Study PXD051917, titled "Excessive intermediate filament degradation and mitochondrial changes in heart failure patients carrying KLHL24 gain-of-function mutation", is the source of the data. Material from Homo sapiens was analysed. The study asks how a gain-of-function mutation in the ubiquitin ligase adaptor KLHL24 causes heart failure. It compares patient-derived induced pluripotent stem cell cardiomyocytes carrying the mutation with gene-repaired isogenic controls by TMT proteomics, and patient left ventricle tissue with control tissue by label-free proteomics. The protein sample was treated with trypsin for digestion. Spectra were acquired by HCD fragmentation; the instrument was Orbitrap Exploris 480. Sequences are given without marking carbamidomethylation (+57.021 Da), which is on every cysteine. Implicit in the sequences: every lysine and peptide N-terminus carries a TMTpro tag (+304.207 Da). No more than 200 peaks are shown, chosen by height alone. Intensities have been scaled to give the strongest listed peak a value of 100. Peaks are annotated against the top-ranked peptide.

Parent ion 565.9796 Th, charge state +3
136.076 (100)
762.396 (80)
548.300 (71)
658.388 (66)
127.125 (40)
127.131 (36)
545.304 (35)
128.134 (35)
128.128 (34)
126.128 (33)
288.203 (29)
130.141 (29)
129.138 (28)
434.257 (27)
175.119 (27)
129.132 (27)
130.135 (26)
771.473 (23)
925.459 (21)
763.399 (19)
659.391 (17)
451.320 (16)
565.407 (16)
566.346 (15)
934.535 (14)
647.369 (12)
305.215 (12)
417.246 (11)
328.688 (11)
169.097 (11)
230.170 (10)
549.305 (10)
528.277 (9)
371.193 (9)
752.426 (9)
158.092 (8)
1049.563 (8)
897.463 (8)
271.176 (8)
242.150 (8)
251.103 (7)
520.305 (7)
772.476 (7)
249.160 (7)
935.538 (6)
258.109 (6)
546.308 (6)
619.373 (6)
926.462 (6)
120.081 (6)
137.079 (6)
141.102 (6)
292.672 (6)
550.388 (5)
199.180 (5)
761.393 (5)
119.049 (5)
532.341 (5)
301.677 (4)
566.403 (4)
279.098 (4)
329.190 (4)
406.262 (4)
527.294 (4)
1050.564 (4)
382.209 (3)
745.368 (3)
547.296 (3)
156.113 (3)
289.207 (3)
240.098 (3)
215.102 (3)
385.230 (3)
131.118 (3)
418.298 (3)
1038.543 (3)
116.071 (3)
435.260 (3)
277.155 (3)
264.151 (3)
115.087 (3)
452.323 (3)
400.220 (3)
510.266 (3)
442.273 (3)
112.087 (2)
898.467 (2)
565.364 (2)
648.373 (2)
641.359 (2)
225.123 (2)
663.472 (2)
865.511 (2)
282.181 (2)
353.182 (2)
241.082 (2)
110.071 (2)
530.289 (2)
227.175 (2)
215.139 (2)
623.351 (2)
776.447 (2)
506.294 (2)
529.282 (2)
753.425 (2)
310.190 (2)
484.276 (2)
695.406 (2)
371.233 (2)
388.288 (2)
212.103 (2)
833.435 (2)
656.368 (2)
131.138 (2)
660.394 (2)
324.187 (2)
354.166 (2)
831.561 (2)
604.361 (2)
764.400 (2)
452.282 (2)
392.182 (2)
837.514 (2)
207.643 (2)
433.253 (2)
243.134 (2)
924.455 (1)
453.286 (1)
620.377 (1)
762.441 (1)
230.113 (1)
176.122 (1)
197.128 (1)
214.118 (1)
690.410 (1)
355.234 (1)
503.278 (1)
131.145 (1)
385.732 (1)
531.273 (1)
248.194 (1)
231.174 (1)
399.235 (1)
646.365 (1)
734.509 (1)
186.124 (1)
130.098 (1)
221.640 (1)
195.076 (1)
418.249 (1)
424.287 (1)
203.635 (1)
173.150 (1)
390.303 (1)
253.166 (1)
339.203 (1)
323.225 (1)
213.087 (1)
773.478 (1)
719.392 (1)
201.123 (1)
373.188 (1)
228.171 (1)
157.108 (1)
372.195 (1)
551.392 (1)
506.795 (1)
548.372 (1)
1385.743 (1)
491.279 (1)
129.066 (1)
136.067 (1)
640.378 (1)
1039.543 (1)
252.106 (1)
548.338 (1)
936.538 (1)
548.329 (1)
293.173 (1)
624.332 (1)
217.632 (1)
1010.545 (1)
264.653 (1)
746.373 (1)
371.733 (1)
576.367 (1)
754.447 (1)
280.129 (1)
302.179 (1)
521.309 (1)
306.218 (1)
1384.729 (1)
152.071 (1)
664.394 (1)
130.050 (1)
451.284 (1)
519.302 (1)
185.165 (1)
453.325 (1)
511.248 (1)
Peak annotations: 112.09 = imm R-NH3; 126.13 = reporter ion; 127.13 = reporter ion; 127.13 = reporter ion; 128.13 = reporter ion; 128.13 = reporter ion; 129.13 = reporter ion; 129.14 = reporter ion; 130.14 = reporter ion; 130.14 = reporter ion; 131.14 = reporter ion; 131.15 = reporter ion; 136.08 = imm Y; 137.08 = imm Y 13C; 157.11 = y1-H2O+; 158.09 = y1-NH3+; 175.12 = y1+; 176.12 = y1+ 13C; 186.12 = int NV-CO; 199.18 = int II-CO; 214.12 = int NV; 215.10 = int VD; 215.14 = int EL-CO; 225.12 = int EL-H2O; 227.18 = int II; 230.11 = int QE-CO; 240.10 = int QE-H2O; 242.15 = int IQ; 243.13 = int EL; 249.16 = int YI-CO; 251.10 = int DY-CO; 252.11 = int DY-CO 13C; 258.11 = int QE; 264.15 = y4-H2O++; 264.65 = y4-H2O++ 13C; 271.18 = y2-NH3+; 277.16 = int YI; 279.10 = int DY; 288.20 = y2+; 289.21 = y2+ 13C; 305.22 = tag ion; 306.22 = tag ion 13C; 353.18 = int IQE-H2O; 355.23 = int IIQ; 371.19 = int IQE; 372.20 = int IQE 13C; 392.18 = int DYI; 399.24 = y3-H2O+; 400.22 = y3-NH3+; 406.26 = a1+; 417.25 = y3+; 418.25 = y3+ 13C; 434.26 = b1+; 435.26 = b1+ 13C; 484.28 = int IIQE; 520.31 = a2+; 521.31 = a2+ 13C; 527.29 = y4-H2O+; 528.28 = y4-NH3+; 529.28 = y4-NH3+ 13C; 530.29 = b2-H2O+; 531.27 = b2-NH3+; 545.30 = y4+; 546.31 = y4+ 13C; 548.30 = b2+; 619.37 = a3+; 620.38 = a3+ 13C; 640.38 = y5-H2O+; 641.36 = y5-NH3+; 647.37 = b3+; 648.37 = b3+ 13C; 658.39 = y5+; 659.39 = y5+ 13C; 660.39 = y5+ 13C2; 745.37 = b4-NH3+; 746.37 = b4-NH3+ 13C; 754.45 = y6-NH3+; 762.40 = b4+; 763.40 = b4+ 13C; 764.40 = b4+ 13C2; 771.47 = y6+; 772.48 = y6+ 13C; 773.48 = y6+ 13C2; 897.46 = a5+; 898.47 = a5+ 13C; 925.46 = b5+; 926.46 = b5+ 13C; 934.54 = y7+; 935.54 = y7+ 13C; 936.54 = y7+ 13C2; 1010.55 = a6+; 1038.54 = b6+; 1039.54 = b6+ 13C; 1049.56 = y8+; 1050.56 = y8+ 13C
Sequences that fit:
  ENVDYIIQELR, 0.99
Mods: only the fixed ones
Formula: C69[13C]7H123N17[15N]2O24
Calculated monoisotopic mass: 1694.9164 Da
Precursor mass error: +0.3 ppm
Backbone bonds with an ion: 10 of 10
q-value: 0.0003
From protein: Vacuolar protein sorting-associated protein 45 (VPS45, Q9NRW7)
Taxon: Homo sapiens
Observed mass: 1694.917 Da
Order not shown by the fragments: none